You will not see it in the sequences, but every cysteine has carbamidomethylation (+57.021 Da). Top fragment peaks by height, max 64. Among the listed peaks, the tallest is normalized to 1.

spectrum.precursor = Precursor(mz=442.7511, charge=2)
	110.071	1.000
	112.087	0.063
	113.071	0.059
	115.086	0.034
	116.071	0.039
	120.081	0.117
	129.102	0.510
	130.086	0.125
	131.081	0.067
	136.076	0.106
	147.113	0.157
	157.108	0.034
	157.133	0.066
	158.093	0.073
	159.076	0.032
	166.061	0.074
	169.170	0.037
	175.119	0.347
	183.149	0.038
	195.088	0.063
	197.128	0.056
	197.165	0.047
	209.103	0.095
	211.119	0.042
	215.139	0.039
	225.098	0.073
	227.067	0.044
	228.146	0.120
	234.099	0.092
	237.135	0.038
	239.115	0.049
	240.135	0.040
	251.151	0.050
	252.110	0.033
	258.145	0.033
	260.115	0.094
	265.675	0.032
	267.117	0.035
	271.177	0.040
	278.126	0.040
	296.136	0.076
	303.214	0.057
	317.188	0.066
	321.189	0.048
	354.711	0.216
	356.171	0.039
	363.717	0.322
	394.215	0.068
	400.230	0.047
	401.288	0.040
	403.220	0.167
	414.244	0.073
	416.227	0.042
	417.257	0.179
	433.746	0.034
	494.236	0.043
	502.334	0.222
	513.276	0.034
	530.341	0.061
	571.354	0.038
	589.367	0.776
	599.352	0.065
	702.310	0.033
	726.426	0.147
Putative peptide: GTHSTLLR
Match probability: 99%
Modifications: none | Monoisotopic mass: 883.4876 Da | Matched intensity: 55% | Bond coverage: 6 of 7 | Precursor neutral mass: 883.488 Da | Residues whose order the peaks leave open: none
Assignments:
110.07: H immonium
112.09: R-NH3 immonium
131.08: a2
157.11: y1-H2O
158.09: y1-NH3
159.08: b2
175.12: y1
197.13: int TL-H2O
211.12: int TH-CO
215.14: int TL
225.10: int HS
239.12: int TH
271.18: y2-NH3
278.13: b3-H2O
296.14: b3
354.71: y6-H2O^2
363.72: y6^2
401.29: y3
414.24: y7^2
433.75: p-H2O^2
502.33: y4
571.35: y5-H2O
589.37: y5
726.43: y6

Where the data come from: Proteins were digested with trypsin. Instrument: Orbitrap Exploris 480 (fragmentation by HCD).